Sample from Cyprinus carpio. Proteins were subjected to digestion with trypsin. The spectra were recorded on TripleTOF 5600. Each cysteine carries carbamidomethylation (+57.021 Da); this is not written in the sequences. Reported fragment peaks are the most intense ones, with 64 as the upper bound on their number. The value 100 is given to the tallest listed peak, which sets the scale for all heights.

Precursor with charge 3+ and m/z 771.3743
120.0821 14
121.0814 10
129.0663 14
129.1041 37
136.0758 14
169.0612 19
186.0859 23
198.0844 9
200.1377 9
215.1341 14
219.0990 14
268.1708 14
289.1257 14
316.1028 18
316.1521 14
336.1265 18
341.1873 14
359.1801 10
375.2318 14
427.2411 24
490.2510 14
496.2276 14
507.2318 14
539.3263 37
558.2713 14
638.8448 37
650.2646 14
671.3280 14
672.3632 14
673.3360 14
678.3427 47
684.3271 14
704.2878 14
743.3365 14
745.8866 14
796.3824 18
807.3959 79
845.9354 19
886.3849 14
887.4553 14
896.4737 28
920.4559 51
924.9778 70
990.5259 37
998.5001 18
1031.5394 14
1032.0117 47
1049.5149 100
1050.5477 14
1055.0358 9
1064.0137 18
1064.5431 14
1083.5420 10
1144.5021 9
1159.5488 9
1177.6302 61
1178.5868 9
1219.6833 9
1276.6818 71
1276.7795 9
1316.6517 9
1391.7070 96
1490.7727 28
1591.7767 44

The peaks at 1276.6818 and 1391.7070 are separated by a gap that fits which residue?
Peak-to-peak difference 115.0252; matches aspartate (D), residue mass 115.0269.

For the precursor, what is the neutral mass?
2311.101 Da, found by subtracting 1.00728 from the m/z and multiplying the difference by 3.

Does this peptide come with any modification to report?
Yes, it bears oxidation on M4.

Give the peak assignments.
1049.5149 is y9+ | 1391.7070 is y12+ | 807.3959 is y7+ | 1276.6818 is y11+ | 924.9778 is y17++ | 920.4559 is y8+ | 678.3427 is y6+ | 638.8448 is y11++ | 896.4737 is y16++ | 1490.7727 is y13+ | 186.0859 is b2+ | 845.9354 is y15++ | 169.0612 is b2-NH3+ | 998.5001 is y18++ | 1064.0137 is y19++ | 316.1521 is internal-TVD | 375.2318 is y3+ | 704.2878 is b7-NH3+ | 745.8866 is y13++ | 887.4553 is y16-H2O++

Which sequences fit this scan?
1) GQMM[Oxidation]GTVTVDVKEIESTDLSR - 0.95

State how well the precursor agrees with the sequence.
The calculated value is m/z 771.3751, and the resulting error is -1.1 ppm.

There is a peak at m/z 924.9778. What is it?
m/z 924.9778 represents y17++, namely the last 17 residues (GTVTVDVKEIESTDLSR), charge 2+.

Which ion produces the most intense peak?
m/z 1049.5149 is labelled y9+, which refers to the last 9 residues (EIESTDLSR), charge 1+.

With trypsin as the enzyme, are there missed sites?
The number of missed sites is 1: after K12.